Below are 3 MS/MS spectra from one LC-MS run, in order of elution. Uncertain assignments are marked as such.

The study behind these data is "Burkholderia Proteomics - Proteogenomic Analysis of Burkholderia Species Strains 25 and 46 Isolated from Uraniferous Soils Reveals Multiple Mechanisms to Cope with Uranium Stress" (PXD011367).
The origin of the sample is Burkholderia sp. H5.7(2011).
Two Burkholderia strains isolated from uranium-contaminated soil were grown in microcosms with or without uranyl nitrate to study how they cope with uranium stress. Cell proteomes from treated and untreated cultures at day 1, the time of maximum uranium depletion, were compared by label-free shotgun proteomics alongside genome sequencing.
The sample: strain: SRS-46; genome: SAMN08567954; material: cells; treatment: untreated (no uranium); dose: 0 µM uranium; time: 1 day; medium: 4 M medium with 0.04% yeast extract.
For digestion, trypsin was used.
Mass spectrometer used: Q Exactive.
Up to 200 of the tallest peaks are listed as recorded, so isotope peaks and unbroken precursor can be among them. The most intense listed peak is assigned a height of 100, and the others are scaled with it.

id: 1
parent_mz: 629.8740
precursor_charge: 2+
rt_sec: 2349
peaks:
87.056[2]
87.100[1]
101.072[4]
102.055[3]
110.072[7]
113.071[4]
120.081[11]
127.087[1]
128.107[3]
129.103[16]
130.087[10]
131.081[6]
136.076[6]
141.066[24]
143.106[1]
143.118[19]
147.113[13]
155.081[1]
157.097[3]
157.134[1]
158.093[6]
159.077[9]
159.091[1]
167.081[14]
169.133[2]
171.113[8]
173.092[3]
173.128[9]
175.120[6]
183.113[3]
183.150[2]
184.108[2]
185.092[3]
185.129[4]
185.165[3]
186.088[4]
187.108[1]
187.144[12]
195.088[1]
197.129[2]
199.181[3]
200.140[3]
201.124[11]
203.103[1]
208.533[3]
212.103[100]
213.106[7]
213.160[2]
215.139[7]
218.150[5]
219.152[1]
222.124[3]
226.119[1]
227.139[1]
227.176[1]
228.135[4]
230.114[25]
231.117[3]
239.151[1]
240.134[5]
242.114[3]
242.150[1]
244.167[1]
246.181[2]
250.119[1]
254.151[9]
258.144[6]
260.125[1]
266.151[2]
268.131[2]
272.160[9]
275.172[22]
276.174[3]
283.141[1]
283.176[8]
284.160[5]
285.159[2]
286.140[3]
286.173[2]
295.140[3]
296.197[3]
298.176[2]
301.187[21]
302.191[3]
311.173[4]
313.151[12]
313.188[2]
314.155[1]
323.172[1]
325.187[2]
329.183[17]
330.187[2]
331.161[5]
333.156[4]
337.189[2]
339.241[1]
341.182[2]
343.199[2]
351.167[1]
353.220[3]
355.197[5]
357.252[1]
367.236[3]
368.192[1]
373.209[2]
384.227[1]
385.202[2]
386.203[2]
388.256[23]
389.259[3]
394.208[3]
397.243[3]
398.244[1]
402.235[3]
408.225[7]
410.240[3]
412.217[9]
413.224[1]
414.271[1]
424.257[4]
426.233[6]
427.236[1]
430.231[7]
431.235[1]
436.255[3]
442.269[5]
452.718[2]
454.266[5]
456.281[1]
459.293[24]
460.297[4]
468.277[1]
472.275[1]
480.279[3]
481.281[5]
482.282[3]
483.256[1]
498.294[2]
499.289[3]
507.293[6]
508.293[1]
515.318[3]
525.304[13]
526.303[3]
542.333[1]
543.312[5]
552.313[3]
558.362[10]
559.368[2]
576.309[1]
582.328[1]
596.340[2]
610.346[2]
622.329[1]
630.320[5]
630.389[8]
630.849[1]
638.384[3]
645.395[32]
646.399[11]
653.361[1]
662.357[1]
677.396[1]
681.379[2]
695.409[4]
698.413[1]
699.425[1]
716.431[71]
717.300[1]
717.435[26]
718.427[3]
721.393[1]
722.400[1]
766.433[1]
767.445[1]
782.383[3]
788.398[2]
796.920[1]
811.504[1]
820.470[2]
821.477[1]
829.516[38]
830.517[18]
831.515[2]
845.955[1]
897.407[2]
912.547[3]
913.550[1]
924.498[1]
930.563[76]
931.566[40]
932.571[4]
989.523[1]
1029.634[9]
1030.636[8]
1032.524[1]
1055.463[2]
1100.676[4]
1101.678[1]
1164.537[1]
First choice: QTVTLKPSKEK - favoured; or QTVTLKPSKD[Methyl]K - outside chance
Measured neutral mass: 1257.733 Da
Interpreted peaks for the leading candidate: {"101.072": "a(1)", "102.055": "imm(E)", "129.103": "y(1)-H2O", "130.087": "y(1)-NH3", "147.113": "y(1)", "157.097": "int. PS-CO", "167.081": "int. PS-H2O", "173.128": "int. TV-CO", "183.113": "int. TV-H2O", "185.092": "int. PS", "187.144": "int. TL-CO", "197.129": "int. TL-H2O", "201.124": "int. TV", "212.103": "b(2)-H2O", "213.106": "b(2)-H2O 13C", "215.139": "int. TL", "230.114": "b(2)", "231.117": "b(2) 13C", "258.144": "y(2)-H2O", "301.187": "a(3)", "302.191": "a(3) 13C", "311.173": "b(3)-H2O", "313.188": "int. KPS", "329.183": "b(3)", "330.187": "b(3) 13C", "339.241": "int. LKP", "402.235": "a(4)", "412.217": "b(4)-H2O", "413.224": "b(4)-H2O 13C", "430.231": "b(4)", "431.235": "b(4) 13C", "515.318": "y(9)^2", "525.304": "b(5)-H2O", "526.303": "b(5)-H2O 13C", "543.312": "b(5)", "716.431": "y(6)", "717.435": "y(6) 13C", "811.504": "y(7)-H2O", "829.516": "y(7)", "830.517": "y(7) 13C", "831.515": "y(7) 13C2", "912.547": "y(8)-H2O", "913.550": "y(8)-H2O 13C", "930.563": "y(8)", "931.566": "y(8) 13C", "932.571": "y(8) 13C2", "1029.634": "y(9)", "1030.636": "y(9) 13C"}

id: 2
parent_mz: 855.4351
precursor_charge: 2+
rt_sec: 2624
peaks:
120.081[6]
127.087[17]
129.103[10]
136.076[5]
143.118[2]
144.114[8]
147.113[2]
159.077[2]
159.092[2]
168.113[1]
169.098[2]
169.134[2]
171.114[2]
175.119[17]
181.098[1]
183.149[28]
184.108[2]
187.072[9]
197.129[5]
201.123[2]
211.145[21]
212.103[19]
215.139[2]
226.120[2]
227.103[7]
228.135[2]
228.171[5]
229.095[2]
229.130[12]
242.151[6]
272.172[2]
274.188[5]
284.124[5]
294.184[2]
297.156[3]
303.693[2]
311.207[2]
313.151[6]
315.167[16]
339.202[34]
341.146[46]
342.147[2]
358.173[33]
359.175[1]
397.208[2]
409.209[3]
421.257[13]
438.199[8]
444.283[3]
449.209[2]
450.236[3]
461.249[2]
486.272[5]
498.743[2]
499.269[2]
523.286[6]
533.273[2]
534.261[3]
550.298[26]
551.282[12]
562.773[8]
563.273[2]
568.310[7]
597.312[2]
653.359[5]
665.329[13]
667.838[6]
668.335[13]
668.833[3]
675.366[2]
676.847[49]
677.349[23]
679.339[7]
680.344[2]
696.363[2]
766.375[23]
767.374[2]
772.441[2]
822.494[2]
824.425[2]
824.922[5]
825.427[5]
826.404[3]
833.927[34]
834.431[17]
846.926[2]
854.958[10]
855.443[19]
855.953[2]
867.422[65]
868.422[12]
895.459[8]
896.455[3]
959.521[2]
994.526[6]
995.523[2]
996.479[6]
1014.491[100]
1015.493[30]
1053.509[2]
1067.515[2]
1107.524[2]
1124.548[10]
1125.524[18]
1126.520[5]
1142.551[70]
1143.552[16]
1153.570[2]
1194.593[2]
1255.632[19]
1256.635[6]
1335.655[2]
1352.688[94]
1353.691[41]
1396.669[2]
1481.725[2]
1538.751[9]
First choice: K[Carbamyl]GEPLQFTTDEFVR - probable
Calculated mass: 1708.8420 Da
Measured neutral mass: 1708.856 Da
Order not fixed by the main ion series: none
Interpreted peaks: {"120.081": "imm(F)", "144.114": "a(1)", "159.077": "int. GE-CO", "175.119": "y(1)", "183.149": "int. PL-CO", "187.072": "int. GE", "211.145": "int. PL", "212.103": "b(2)-NH3", "227.103": "int. EP", "229.130": "b(2)", "242.151": "int. LQ", "274.188": "y(2)", "284.124": "int. GEP", "339.202": "int. PLQ", "341.146": "b(3)-NH3", "342.147": "b(3)-NH3 13C", "358.173": "b(3)", "359.175": "b(3) 13C", "397.208": "int. GEPL", "421.257": "y(3)", "438.199": "b(4)-NH3", "486.272": "int. PLQF", "498.743": "y(8)-H2O^2", "533.273": "y(4)-NH3", "550.298": "y(4)", "551.282": "b(5)-NH3", "562.773": "y(9)-H2O^2", "563.273": "y(9)-H2O^2 13C", "568.310": "b(5)", "665.329": "y(5)", "667.838": "y(11)-H2O^2", "668.335": "y(11)-NH3^2", "668.833": "y(11)-NH3^2 13C", "676.847": "y(11)^2", "677.349": "y(11)^2 13C", "679.339": "b(6)-NH3", "680.344": "b(6)-NH3 13C", "696.363": "b(6)", "766.375": "y(6)", "767.374": "y(6) 13C", "826.404": "b(7)-NH3", "867.422": "y(7)", "868.422": "y(7) 13C", "996.479": "y(8)-H2O", "1014.491": "y(8)", "1015.493": "y(8) 13C", "1124.548": "y(9)-H2O", "1125.524": "y(9)-NH3", "1126.520": "y(9)-NH3 13C", "1142.551": "y(9)", "1143.552": "y(9) 13C", "1255.632": "y(10)", "1256.635": "y(10) 13C", "1335.655": "y(11)-NH3", "1352.688": "y(11)", "1353.691": "y(11) 13C", "1481.725": "y(12)", "1538.751": "y(13)"}

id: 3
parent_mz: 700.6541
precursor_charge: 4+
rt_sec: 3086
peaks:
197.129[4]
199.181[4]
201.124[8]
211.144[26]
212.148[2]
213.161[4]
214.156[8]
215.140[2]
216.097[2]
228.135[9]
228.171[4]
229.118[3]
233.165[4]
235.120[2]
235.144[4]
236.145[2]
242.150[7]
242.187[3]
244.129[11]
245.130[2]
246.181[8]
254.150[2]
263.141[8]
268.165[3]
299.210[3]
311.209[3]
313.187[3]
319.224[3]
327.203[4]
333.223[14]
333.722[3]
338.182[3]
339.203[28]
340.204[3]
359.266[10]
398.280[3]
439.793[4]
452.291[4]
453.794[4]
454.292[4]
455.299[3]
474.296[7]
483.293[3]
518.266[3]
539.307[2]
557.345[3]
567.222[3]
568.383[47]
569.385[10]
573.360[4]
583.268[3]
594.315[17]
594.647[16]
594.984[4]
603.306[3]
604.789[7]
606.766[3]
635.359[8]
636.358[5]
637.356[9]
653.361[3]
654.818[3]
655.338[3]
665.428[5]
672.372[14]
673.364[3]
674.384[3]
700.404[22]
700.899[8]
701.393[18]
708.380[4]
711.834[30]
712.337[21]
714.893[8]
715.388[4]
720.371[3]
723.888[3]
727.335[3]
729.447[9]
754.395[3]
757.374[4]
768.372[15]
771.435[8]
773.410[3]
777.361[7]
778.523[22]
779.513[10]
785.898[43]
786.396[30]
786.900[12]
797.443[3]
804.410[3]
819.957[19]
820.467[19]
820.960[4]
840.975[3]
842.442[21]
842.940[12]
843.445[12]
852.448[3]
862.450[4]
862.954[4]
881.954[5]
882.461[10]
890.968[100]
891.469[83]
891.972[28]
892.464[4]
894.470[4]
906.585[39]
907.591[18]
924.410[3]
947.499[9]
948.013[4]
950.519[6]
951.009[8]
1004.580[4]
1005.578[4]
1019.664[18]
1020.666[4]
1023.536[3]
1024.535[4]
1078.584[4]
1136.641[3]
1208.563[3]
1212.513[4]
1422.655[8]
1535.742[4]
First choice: LKGVAVPIQIPIGAEDH[Carbamidomethyl]FQGVVDLVK - outside chance; or LKGVAVPIQIPIGAED[Carbamidomethyl]HFQGVVDLVK - outside chance; or LKGVAVPIQIPIGAE[Carbamidomethyl]DHFQGVVDLVK - outside chance
Measured neutral mass: 2798.587 Da
Interpreted peaks for the leading candidate: {"197.129": "int. VP", "201.124": "int. DL-CO", "211.144": "int. PI", "212.148": "int. PI 13C", "213.161": "int. LV", "214.156": "int. IQ-CO", "228.135": "int. GVA", "228.171": "y(2)-H2O", "229.118": "int. DL", "242.150": "int. IQ", "242.187": "b(2)", "246.181": "y(2)", "268.165": "int. AVP", "299.210": "b(3)", "327.203": "int. GVAV", "333.223": "b(7)^2", "333.722": "b(7)^2 13C", "339.203": "int. PIQ", "340.204": "int. PIQ 13C", "359.266": "y(3)", "398.280": "b(4)", "452.291": "b(5)-NH3", "453.794": "b(9)^2", "454.292": "b(9)^2 13C", "474.296": "y(4)", "568.383": "b(6)", "569.385": "b(6) 13C", "573.360": "y(5)", "594.315": "y(16)^3", "594.647": "y(16)^3 13C", "594.984": "y(16)^3 13C2", "665.428": "b(7)", "729.447": "y(7)", "778.523": "b(8)", "785.898": "y(14)^2", "786.396": "y(14)^2 13C", "786.900": "y(14)^2 13C2", "842.442": "y(15)^2", "842.940": "y(15)^2 13C", "843.445": "y(15)^2 13C2", "881.954": "y(16)-H2O^2", "882.461": "y(16)-NH3^2", "890.968": "y(16)^2", "891.469": "y(16)^2 13C", "891.972": "y(16)^2 13C2", "906.585": "b(9)", "907.591": "b(9) 13C", "947.499": "y(17)^2", "1004.580": "y(9)", "1005.578": "y(9) 13C", "1019.664": "b(10)", "1020.666": "b(10) 13C"}